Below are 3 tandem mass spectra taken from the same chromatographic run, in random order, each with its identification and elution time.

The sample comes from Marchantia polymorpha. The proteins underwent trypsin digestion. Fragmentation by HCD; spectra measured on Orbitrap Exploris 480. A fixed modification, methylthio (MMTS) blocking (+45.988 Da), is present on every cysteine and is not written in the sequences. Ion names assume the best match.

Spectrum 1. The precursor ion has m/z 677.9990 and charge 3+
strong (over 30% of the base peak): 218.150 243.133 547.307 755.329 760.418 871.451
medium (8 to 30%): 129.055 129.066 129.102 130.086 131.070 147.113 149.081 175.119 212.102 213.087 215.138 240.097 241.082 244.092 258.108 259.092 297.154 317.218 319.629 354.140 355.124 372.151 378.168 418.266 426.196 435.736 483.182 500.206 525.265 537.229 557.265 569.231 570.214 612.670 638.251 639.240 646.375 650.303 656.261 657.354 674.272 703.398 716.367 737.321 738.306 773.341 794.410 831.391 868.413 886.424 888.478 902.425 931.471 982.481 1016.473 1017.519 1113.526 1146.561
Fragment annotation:
| m/z | ion |
|---|---|
| 147.113 | y1 |
| 218.150 | y2 |
| 317.218 | y3 |
| 418.266 | y4 |
| 547.307 | y5 |
| 646.375 | y6 |
| 703.398 | y7 |
| 760.418 | y8 |
| 888.478 | y9 |
| 1017.519 | y10 |
| 1146.561 | y11 |
| 244.092 | b2 |
| 372.151 | b3 |
| 500.206 | b4 |
| 674.272 | b6 |
| 773.341 | b7 |
| 886.424 | b8 |
| 129.102 | y1-H2O |
| 130.086 | y1-NH3 |
| 871.451 | y9-NH3 |
| 435.736 | y9-H2O 2+ |
| 354.140 | b3-H2O |
| 355.124 | b3-NH3 |
| 483.182 | b4-NH3 |
| 569.231 | b5-H2O |
| 570.214 | b5-NH3 |
| 656.261 | b6-H2O |
| 755.329 | b7-H2O |
| 868.413 | b8-H2O |
| 215.138 | internal-LE-CO |
| 240.097 | internal-EQ-H2O |
| 241.082 | internal-EE-H2O |
| 243.133 | internal-LE |
| 258.108 | internal-EQ |
| 259.092 | internal-EE |
Leading candidate: QDQQSSVLEEQGGVETVAK, 99%
RT (min): 61.3

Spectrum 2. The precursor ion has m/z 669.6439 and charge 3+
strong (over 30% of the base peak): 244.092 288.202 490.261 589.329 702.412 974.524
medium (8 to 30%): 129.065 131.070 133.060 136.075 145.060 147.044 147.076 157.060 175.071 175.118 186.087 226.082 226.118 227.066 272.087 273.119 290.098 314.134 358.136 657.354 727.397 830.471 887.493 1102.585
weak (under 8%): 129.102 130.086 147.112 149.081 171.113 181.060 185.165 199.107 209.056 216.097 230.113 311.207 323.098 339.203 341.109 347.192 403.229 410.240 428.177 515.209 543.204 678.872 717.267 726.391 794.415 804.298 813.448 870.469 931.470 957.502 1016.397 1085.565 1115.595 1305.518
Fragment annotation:
| m/z | ion |
|---|---|
| 175.118 | y1 |
| 288.202 | y2 |
| 403.229 | y3 |
| 490.261 | y4 |
| 589.329 | y5 |
| 702.412 | y6 |
| 830.471 | y7 |
| 887.493 | y8 |
| 974.524 | y9 |
| 1102.585 | y10 |
| 175.071 | b2 |
| 290.098 | b3 |
| 717.267 | b7 |
| 804.298 | b8 |
| 1305.518 | b13 |
| 813.448 | y7-NH3 |
| 870.469 | y8-NH3 |
| 957.502 | y9-NH3 |
| 1085.565 | y10-NH3 |
| 157.060 | b2-H2O |
| 272.087 | b3-H2O |
| 147.076 | a2 |
| 145.060 | internal-SG |
| 171.113 | internal-PT-CO |
| 186.087 | internal-GQ |
| 199.107 | internal-PT |
| 216.097 | internal-QS |
| 230.113 | internal-TQ |
| 273.119 | internal-QSG |
| 314.134 | internal-DPT |
| 428.177 | internal-PTDN |
| 515.209 | internal-PTDNS |
Leading candidate: SSDPTDNSTQSGQIVSDIR, 99%
RT (min): 61.6

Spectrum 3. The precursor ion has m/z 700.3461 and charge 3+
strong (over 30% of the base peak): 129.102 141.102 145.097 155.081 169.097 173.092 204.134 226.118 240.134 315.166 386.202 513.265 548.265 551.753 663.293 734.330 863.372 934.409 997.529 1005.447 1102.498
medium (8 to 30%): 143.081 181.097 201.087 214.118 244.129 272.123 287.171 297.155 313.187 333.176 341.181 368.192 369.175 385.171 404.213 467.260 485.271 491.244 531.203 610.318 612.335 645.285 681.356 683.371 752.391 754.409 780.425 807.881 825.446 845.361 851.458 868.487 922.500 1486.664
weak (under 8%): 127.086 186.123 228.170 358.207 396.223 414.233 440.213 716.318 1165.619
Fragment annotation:
| m/z | ion |
|---|---|
| 204.134 | y2 |
| 333.176 | y3 |
| 404.213 | y4 |
| 491.244 | y5 |
| 548.265 | y6 |
| 663.293 | y7 |
| 734.330 | y8 |
| 863.372 | y9 |
| 934.409 | y10 |
| 1005.447 | y11 |
| 1102.498 | y12 |
| 551.753 | y12 2+ |
| 1486.664 | y16 |
| 807.881 | y17 2+ |
| 173.092 | b2 |
| 244.129 | b3 |
| 315.166 | b4 |
| 386.202 | b5 |
| 485.271 | b6 |
| 868.487 | b10 |
| 997.529 | b11 |
| 1165.619 | b13 |
| 129.102 | y1-H2O |
| 186.123 | y2-H2O |
| 645.285 | y7-H2O |
| 716.318 | y8-H2O |
| 845.361 | y9-H2O |
| 155.081 | b2-H2O |
| 226.118 | b3-H2O |
| 297.155 | b4-H2O |
| 368.192 | b5-H2O |
| 467.260 | b6-H2O |
| 780.425 | b9-NH3 |
| 851.458 | b10-NH3 |
| 610.318 | b14-NH3 2+ |
| 145.097 | a2 |
| 287.171 | a4 |
| 358.207 | a5 |
| 141.102 | internal-PA-CO |
| 143.081 | internal-AA |
| 169.097 | internal-PA |
| 201.087 | internal-AE |
| 214.118 | internal-AAA |
| 228.170 | internal-VK |
| 240.134 | internal-PAA |
| 272.123 | internal-AAE |
| 313.187 | internal-KPS |
| 369.175 | internal-AEPA |
| 385.171 | internal-PSAE |
| 440.213 | internal-PAAEA |
Leading candidate: ATAAAVKPSAEPAAEAN(deam)GSAEGK, 99%
RT (min): 33.3